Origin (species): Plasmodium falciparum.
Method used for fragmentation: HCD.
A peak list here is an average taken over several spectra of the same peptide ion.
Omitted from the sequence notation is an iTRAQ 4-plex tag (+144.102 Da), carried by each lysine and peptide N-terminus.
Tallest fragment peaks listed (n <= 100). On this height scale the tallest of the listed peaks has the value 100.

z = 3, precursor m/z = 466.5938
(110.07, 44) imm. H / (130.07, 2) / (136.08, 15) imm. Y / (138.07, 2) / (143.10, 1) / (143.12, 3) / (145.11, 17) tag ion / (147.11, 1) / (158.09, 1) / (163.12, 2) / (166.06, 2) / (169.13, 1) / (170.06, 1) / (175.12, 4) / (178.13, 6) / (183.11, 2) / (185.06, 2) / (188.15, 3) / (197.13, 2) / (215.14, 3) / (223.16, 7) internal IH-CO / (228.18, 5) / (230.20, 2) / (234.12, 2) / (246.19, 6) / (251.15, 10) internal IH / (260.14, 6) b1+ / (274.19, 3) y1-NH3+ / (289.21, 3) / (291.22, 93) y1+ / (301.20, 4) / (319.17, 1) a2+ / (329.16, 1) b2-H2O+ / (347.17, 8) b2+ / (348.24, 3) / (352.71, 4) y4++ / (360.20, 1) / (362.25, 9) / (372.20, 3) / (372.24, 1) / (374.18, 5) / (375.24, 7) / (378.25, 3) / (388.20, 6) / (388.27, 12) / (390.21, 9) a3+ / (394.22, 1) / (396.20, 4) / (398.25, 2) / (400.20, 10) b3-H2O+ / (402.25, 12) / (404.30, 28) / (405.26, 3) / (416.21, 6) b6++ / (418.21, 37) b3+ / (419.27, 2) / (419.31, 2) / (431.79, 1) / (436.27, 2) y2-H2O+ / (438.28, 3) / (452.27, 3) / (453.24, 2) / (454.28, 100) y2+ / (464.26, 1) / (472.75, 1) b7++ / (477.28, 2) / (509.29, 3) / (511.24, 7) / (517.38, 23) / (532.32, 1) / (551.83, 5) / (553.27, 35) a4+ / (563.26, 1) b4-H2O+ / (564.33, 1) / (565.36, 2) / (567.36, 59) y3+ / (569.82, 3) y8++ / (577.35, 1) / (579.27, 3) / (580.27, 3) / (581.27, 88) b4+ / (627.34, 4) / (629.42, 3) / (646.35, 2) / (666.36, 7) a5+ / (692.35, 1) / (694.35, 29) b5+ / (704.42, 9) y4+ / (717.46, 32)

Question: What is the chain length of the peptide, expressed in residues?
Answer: The peptide is 9 residues long.

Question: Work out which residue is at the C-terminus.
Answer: Lysine, K.

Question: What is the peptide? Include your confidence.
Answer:
1) DSAYIHLYK, very high, 99%